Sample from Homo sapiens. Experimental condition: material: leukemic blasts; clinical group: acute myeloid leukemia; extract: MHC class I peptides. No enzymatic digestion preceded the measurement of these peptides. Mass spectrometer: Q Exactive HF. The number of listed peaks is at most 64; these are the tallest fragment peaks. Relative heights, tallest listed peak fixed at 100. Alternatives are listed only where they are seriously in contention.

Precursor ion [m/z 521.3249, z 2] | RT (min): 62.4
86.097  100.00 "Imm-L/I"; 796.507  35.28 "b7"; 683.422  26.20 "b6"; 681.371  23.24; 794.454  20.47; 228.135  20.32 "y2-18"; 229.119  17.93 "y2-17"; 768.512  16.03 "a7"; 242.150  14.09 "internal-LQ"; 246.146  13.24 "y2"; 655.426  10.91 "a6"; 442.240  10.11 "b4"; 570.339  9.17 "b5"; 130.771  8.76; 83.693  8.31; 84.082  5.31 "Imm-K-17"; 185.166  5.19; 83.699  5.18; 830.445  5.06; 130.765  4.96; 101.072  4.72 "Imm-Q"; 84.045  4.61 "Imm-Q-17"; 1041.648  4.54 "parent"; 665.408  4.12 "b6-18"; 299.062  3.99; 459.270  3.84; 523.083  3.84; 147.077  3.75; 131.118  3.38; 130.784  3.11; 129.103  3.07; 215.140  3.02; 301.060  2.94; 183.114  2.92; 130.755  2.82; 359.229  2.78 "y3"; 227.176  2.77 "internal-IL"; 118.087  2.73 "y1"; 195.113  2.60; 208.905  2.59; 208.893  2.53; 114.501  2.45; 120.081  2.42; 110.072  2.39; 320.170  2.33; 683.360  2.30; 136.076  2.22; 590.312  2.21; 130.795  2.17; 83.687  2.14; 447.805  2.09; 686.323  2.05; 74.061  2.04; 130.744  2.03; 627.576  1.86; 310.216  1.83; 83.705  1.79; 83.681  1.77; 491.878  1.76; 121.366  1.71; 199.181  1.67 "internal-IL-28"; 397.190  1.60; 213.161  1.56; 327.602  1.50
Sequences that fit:
1. RLGDKILQV [highly likely]
Modifications: none
Mass error: +1.0 ppm
Order not fixed by the main ion series: R1-D4